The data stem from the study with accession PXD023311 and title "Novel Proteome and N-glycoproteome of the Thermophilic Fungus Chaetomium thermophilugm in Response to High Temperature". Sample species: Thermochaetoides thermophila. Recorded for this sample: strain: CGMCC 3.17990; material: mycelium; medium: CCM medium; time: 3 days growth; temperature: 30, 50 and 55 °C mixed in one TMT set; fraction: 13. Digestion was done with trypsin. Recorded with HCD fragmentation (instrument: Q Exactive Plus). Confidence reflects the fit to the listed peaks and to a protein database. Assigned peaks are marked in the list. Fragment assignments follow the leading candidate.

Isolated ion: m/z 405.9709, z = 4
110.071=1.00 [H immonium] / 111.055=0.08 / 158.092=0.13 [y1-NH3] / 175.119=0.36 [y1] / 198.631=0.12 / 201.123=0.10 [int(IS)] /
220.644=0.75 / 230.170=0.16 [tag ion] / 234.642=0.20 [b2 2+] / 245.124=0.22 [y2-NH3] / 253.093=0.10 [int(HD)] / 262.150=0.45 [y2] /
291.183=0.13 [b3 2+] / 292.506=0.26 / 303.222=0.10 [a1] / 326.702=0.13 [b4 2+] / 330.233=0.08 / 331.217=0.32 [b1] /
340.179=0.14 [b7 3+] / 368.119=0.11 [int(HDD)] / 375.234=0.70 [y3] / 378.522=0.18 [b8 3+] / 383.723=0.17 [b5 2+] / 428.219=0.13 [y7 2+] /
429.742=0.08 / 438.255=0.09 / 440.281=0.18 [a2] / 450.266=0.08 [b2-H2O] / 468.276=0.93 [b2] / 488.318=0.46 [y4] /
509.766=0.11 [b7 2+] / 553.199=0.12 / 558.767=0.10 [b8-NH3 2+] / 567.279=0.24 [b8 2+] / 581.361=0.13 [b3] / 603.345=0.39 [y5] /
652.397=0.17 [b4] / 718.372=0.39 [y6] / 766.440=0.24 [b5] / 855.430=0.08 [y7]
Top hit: [TMT6plex]-THLANHDDIISR
ID confidence: secure, 99%
Molecular formula: C66[13C]4H114N21[15N]O22; Calculated monoisotopic mass: 1619.8583 Da; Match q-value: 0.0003; Taxon: Chaetomium thermophilum; Precursor neutral mass: 1619.854 Da